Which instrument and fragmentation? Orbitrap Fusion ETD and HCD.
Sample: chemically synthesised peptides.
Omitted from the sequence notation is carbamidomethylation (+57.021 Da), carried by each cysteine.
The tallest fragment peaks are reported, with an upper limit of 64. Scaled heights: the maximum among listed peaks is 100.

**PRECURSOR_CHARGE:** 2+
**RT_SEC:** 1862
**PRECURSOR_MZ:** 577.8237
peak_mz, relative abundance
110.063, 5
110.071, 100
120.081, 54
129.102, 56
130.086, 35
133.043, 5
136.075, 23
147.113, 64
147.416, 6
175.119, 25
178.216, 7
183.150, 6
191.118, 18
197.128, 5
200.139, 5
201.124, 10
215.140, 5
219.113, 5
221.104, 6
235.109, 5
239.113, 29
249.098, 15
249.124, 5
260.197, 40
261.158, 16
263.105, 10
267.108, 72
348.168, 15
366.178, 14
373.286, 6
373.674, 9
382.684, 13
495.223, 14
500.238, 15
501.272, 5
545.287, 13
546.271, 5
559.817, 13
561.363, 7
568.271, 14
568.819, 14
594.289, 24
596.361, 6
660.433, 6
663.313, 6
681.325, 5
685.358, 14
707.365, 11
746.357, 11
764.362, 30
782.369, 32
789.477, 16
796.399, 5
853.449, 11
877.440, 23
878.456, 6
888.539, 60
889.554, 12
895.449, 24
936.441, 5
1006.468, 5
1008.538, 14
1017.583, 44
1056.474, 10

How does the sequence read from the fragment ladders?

With m/z 577.8237 and charge 2+, the precursor has a neutral mass of 1153.633 Da.

Stepping through the y ions from the C-terminus, beginning from water plus a proton (19.018):
y1 147.113: +128.095 = K
y2 260.197: +113.084 = L/I
y3 373.286: +113.089 = L/I
y5 561.363: +188.077 = a gap that fits G + M, or S + T (order open)
y6 660.433: +99.070 = V
y7 789.477: +129.044 = E
y8 888.539: +99.062 = V
y9 1017.583: +129.044 = E
Step from the final y ion to the whole peptide (MH+): 137.06 = H

Starting from a proton (1.007), the b series reads from the N-terminus:
b2 267.108: +266.101 = a gap that fits E + H (order open)
b3 366.178: +99.070 = V
b4 495.223: +129.045 = E
b5 594.289: +99.066 = V
b6 681.325: +87.036 = S
b7 782.369: +101.044 = T
b8 895.449: +113.080 = L/I
b9 1008.538: +113.089 = L/I
Between the last b ion and the whole peptide (MH+ - H2O): 128.09 = K

The peptide assignment is HEVEVSTLLK, for which the calculated mass is 1153.634 Da. The masses do not tell L from I, so that choice is not read from the ladders.

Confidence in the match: high, 99%
Peak assignments: y1 (147.11); y2 (260.20); y3 (373.29); y5 (561.36); y6 (660.43); y7 (789.48); y8 (888.54); y9 (1017.58); b2 (267.11); b3 (366.18); b4 (495.22); b5 (594.29); b6 (681.33); b7 (782.37); b8 (895.45); b9 (1008.54); y1-H2O (129.10); y1-NH3 (130.09); b2-H2O (249.10); b3-H2O (348.17); b6-H2O (663.31); b7-H2O (764.36); b7-H2O++ (382.68); b8-H2O (877.44); a2 (239.11); prec-H2O++ (568.82); internal-TL-H2O (197.13); internal-TL (215.14); imm(H) (110.07); b8-H2O iso1 (878.46); y8 iso1 (889.55)